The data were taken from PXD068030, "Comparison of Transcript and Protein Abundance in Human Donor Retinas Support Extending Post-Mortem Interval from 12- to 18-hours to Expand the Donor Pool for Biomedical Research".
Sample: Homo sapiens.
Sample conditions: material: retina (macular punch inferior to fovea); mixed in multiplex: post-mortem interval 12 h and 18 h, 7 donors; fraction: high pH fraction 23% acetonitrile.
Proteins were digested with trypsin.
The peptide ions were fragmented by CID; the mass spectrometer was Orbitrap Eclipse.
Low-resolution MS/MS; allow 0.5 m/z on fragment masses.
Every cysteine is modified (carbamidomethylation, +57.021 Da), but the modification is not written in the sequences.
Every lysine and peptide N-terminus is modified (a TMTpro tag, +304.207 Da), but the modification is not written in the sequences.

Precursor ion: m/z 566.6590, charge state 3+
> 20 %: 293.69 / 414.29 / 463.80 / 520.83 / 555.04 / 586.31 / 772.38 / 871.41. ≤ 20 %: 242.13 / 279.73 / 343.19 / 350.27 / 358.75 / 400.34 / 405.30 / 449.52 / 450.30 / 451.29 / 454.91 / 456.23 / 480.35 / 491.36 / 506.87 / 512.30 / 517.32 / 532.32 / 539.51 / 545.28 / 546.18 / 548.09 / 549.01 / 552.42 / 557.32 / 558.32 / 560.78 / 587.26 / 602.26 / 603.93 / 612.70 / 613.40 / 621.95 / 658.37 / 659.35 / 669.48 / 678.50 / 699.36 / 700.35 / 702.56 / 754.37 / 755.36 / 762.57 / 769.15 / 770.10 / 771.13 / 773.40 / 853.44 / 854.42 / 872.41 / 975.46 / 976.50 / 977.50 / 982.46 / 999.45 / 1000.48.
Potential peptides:
* SGHLQVNTTLPAR (confidence 99%)
Elemental formula: C67[13C]7H125N21[15N]2O22
Error: +0.4 ppm
Backbone bonds with an ion: 9 of 12
Organism: Homo sapiens
Interpreted peaks:
343.19 y3
456.23 y4
557.32 y5
658.37 y6
772.38 y7
871.41 y8
999.45 y9
586.31 b3
293.69 b3++
699.36 b4
350.27 b4++
414.29 b5++
463.80 b6++
520.83 b7++
621.95 b9++
678.50 b10++
762.57 b12++
755.36 y7-NH3
853.44 y8-H2O
854.42 y8-NH3
982.46 y9-NH3
491.36 y9-H2O++
669.48 b10-H2O++
560.78 prec-H2O+++
587.26 b3 isotope
659.35 y6 isotope
700.35 b4 isotope
773.40 y7 isotope
872.41 y8 isotope
1000.48 y9 isotope